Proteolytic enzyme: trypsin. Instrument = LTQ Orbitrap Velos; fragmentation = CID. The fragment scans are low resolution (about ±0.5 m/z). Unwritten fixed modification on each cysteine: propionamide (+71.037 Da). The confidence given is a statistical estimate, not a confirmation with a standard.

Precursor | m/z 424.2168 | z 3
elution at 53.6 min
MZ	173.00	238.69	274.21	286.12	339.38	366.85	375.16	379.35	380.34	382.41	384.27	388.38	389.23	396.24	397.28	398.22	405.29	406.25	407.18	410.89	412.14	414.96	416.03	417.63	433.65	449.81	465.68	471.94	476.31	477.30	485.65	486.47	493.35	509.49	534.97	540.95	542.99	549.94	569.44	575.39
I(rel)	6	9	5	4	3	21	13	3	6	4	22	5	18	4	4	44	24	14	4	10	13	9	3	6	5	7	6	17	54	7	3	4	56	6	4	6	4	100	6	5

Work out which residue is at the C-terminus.
Arginine (R).

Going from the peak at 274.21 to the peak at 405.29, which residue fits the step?
Spacing 131.08 -> methionine (M), residue mass 131.04.

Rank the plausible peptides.
GDLSHWVAMVR
Match confidence: very strong

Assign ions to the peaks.
274.21 = y2; 405.29 = y3; 476.31 = y4; 238.69 = y4(2+); 575.39 = y5; 449.81 = y7(2+); 493.35 = y8(2+); 549.94 = y9(2+); 173.00 = b2; 286.12 = b3; 398.22 = b7(2+); 389.23 = b7-18(2+); 477.30 = y4 13C

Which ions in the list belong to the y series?
y2, y3, y4, y5, y7, y8 and y9.

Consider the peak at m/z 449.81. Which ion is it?
Ion y7(2+) is the peak at m/z 449.81: the last 7 residues (HWVAMVR), charge 2+.

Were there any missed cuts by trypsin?
None present.